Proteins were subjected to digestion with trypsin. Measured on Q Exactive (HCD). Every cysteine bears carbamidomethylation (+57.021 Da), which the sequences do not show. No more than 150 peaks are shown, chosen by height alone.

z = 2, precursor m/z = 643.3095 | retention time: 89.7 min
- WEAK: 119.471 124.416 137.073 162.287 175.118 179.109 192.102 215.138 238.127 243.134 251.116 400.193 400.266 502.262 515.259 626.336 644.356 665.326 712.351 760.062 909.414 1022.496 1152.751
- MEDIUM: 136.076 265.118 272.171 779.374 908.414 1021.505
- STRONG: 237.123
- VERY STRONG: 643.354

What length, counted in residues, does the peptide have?
Residue count: 10.

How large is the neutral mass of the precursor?
Neutral mass: 1284.604 Da; formula: (m/z − 1.00728) × 2.

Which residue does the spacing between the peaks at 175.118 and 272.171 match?
A gap of 97.053 fits proline (P), residue mass 97.053.

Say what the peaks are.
{"237.123": "a2", "908.414": "y7", "265.118": "b2", "1021.505": "y8", "272.171": "y2", "779.374": "y6", "136.076": "immonium Y", "909.414": "y7 iso1", "238.127": "a2 iso1", "665.326": "y5", "175.118": "y1", "215.138": "internal IE-CO", "502.262": "y4", "243.134": "internal IE"}

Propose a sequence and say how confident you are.
- TYIENYTEPR: firm

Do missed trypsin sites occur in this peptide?
No missed cleavages.

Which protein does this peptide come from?
assimilatory sulfite reductase (ferredoxin) (LOC112281345, A0A2K1KLS5), residues 621 to 630.